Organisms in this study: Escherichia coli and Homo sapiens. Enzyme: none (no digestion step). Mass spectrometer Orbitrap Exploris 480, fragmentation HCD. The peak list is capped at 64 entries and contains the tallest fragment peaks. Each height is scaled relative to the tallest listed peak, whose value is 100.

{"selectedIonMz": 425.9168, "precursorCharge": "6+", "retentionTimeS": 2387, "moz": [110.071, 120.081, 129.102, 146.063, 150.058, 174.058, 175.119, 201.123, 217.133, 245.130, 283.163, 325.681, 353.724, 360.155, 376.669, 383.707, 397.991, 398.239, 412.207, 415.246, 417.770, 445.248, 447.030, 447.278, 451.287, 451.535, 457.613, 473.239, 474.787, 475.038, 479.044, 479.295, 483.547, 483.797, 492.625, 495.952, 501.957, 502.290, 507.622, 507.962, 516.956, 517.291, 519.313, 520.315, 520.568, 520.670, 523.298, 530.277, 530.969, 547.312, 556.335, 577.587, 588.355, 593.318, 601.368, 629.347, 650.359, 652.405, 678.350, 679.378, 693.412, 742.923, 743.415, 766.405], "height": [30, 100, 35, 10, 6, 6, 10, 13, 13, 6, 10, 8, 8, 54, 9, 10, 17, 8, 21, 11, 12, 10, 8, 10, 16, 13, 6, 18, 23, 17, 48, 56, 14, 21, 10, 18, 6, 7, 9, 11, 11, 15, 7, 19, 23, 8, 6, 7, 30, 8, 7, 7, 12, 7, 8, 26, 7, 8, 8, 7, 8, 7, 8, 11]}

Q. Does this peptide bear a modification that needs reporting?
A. No reportable modification.

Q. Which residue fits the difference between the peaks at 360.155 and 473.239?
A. The spacing comes out at 113.084. That corresponds to leucine or isoleucine (L/I), residue mass 113.084.

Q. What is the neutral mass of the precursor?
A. The value is 2549.457 Da, the product of (m/z − 1.00728) and 6.

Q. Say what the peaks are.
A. 120.08 = imm(F), 175.12 = y1, 217.13 = a2, 245.13 = b2, 353.72 = y5²⁺, 360.16 = b3, 417.77 = y6²⁺, 445.25 = a4, 473.24 = b4, 520.67 = y12³⁺, 588.36 = y9²⁺, 601.37 = y14³⁺, 652.41 = y10²⁺, 679.38 = b11-H2O²⁺, 693.41 = y16³⁺

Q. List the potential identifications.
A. PFDLFENKKKKNNIKLYVRR (0.99)